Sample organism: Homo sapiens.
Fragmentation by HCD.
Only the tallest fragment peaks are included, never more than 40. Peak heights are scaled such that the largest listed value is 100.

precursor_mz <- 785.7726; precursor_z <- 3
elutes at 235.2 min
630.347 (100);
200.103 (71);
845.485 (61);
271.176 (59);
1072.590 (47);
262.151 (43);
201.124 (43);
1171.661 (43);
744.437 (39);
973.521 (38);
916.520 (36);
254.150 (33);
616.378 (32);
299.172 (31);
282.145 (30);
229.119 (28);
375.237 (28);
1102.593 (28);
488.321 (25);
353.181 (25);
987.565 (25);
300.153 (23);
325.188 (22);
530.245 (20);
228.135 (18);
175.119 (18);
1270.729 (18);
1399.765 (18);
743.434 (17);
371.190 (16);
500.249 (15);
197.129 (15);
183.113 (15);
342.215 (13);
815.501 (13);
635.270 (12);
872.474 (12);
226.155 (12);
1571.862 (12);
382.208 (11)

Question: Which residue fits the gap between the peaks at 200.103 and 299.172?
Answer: The distance between the peaks is 99.069, which fits the residue mass of valine (V), 99.068.

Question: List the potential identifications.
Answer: AAGVASLLTTAEVVVTEIPKEEK
Estimated probability: 0.99

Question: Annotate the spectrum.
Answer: y5 = 630.347; y6 = 743.434; y7 = 872.474; y8 = 973.521; y9 = 1072.590; y10 = 1171.661; y11 = 1270.729; y12 = 1399.765; y14 = 1571.862; b3 = 200.103; b4 = 299.172; a4 = 271.176; int AGV = 228.135; int AEV-18 = 282.145; int AEV = 300.153

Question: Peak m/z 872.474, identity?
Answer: It is y7 at m/z 872.474: the last 7 residues (EIPKEEK), charge 1+.

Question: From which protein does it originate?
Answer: 60 kDa heat shock protein, mitochondrial (HSPD1, P10809), residues 532 to 554.

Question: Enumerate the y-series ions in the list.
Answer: y5, y6, y7, y8, y9, y10, y11, y12 and y14.